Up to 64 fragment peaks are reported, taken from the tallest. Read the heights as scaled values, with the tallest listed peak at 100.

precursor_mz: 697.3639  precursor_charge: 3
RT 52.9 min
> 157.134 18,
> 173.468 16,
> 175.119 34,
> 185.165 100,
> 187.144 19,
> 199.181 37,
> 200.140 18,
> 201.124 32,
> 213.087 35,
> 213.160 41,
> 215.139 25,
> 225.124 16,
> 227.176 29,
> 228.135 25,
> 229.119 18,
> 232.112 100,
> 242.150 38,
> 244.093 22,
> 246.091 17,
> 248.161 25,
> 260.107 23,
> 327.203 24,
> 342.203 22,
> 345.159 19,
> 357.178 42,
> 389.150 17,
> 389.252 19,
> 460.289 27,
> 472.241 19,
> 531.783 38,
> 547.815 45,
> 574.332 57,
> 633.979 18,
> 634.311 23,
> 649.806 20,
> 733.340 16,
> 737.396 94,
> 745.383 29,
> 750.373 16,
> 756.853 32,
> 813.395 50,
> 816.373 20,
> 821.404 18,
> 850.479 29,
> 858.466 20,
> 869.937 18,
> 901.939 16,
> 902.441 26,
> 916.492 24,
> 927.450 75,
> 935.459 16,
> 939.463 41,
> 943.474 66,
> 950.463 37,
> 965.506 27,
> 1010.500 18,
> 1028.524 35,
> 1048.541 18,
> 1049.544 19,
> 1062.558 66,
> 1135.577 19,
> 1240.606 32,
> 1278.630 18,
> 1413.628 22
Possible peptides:
1. VINLDKESEPDIYNAITR, 99%
Elemental formula: C91H148N24O32
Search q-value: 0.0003
Measured neutral mass: 2089.070 Da
Order not shown by the fragments: V1-I2, L4-E7, S8-E9, I16-T17
Fragment ions:
185.165	a2
737.396	y6
1062.558	y9
574.332	y5
939.463	y16^2
213.160	b2
531.783	y9^2
1028.524	b9
175.119	y1
1240.606	b11
850.479	y7
965.506	y8
460.289	y4
327.203	b3
389.252	y3
1278.630	y11
750.373	b13-NH3^2

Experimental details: Cleaved with trypsin. Note that the data were acquired on Orbitrap Fusion with HCD fragmentation.